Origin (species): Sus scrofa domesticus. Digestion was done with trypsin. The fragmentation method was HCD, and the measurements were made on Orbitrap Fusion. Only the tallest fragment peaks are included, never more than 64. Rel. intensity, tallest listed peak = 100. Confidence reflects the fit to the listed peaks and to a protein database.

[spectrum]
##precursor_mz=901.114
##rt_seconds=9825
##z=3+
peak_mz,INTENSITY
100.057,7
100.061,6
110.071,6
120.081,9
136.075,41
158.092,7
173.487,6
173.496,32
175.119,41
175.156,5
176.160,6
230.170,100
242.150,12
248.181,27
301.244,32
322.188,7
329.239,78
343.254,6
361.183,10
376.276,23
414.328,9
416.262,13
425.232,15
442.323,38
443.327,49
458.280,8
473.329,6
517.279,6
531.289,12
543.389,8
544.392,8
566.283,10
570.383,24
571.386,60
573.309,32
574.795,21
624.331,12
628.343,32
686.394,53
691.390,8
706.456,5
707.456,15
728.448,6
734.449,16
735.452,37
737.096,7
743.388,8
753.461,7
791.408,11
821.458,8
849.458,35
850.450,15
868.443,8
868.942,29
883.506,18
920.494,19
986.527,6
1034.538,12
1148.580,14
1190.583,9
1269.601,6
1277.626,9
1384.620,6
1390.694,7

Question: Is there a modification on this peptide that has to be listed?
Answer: Yes. Present: a TMT 6/10/11-plex tag on the N-terminus, succinylation on K1 and oxidation on M15.

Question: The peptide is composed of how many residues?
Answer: Number of residues: 22.

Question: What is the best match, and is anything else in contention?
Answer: (tmt)-K(succ)DLYANNVLSGGTTM(ox)YPGIADR
Estimated probability: 90%

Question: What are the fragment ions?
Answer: y1 175.119, y3 361.183, y5 531.289, y6 628.343, y7 791.408, b1 458.280, b2 573.309, b3 686.394, b4 849.458, b4++ 425.232, b5 920.494, b6 1034.538, b7 1148.580, b7++ 574.795, b8++ 624.331, y1-NH3 158.092, y12-CH4SO 1190.583, y14-CH4SO 1390.694, b7-NH3++ 566.283, a4 821.458, int GIA 242.150, Y immonium 136.075, tag ion 230.170

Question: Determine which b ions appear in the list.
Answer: b1, b2, b3, b4, b5, b6, b7 and b8.

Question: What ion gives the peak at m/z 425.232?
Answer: m/z 425.232: b4++, the first 4 residues (KDLY), charge 2+.

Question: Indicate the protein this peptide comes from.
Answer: Actin alpha cardiac muscle 1 (ACTC1, A0A4X1UMF3), residues 347 to 368 (shared; other genes: 15).

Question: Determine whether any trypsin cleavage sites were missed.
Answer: No missed cleavages.